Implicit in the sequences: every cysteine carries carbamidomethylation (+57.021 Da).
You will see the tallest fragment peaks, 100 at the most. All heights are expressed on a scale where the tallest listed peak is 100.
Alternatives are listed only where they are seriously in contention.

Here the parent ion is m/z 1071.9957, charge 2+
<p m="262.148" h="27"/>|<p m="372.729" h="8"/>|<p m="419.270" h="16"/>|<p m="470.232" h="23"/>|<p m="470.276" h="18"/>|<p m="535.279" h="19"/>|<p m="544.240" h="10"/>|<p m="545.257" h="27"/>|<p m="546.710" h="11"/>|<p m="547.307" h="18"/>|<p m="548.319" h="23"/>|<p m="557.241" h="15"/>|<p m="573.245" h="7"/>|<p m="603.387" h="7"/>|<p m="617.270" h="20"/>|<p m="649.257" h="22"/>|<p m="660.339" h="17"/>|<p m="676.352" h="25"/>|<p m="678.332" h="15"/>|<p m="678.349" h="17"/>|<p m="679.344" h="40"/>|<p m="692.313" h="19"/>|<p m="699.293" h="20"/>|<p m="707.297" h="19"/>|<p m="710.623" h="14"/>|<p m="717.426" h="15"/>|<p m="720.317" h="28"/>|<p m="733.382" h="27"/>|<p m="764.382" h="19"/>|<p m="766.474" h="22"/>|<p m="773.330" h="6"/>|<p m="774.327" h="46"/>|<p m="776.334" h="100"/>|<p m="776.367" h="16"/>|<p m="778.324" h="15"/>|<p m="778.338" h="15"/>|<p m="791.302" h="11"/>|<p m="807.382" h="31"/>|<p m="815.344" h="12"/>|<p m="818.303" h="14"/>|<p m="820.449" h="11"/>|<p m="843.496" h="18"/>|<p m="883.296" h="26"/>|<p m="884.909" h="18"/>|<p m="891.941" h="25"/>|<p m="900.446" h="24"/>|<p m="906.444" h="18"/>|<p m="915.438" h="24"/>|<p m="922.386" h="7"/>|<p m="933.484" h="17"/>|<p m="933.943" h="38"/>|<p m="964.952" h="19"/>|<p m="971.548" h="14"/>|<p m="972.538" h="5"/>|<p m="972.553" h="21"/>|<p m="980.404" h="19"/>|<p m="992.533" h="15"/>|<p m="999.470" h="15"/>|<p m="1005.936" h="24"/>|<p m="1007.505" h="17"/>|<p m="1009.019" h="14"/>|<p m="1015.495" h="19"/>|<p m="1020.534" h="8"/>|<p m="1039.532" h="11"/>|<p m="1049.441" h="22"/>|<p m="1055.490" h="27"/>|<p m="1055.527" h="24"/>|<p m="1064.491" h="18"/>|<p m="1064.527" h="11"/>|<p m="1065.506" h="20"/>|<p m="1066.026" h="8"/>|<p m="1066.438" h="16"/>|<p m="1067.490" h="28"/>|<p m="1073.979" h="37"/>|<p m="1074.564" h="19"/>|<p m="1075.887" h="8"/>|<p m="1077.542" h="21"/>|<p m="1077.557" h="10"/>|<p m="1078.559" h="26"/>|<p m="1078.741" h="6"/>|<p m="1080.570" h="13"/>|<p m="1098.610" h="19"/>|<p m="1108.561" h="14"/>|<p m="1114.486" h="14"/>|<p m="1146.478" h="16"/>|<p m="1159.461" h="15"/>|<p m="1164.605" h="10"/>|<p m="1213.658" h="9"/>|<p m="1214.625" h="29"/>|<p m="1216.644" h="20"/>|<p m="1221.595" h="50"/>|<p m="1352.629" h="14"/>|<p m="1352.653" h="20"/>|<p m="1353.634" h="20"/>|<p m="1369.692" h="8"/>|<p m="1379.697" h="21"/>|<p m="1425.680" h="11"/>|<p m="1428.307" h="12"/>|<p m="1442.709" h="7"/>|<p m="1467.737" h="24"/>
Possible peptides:
#1 TNLDEFAMGSGSTDGIFGPVK (good)
Molecular formula: C93H143N23O33S
Precursor mass error: -8.0 ppm
Backbone bonds with an ion: 8 of 20
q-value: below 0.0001
Neutral mass: 2141.977 Da
Residues the ladder does not order: T1-E5, S12-D14, G15-K21
Interpreted peaks: 545.257 = a(5); 573.245 = b(5); 717.426 = y(7); 720.317 = b(6); 774.327 = b(7)-NH3; 922.386 = b(8); 1020.534 = y(10); 1049.441 = b(10)-NH3; 1066.438 = b(10); 1077.557 = y(11); 1164.605 = y(12); 1221.595 = y(13); 1352.653 = y(14)

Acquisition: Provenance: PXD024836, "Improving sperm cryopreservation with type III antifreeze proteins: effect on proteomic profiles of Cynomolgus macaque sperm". Conditions of this sample: organism: Macaca fascicularis; material: sperm. Peptides were generated by digestion with trypsin. Measured on timsTOF Pro.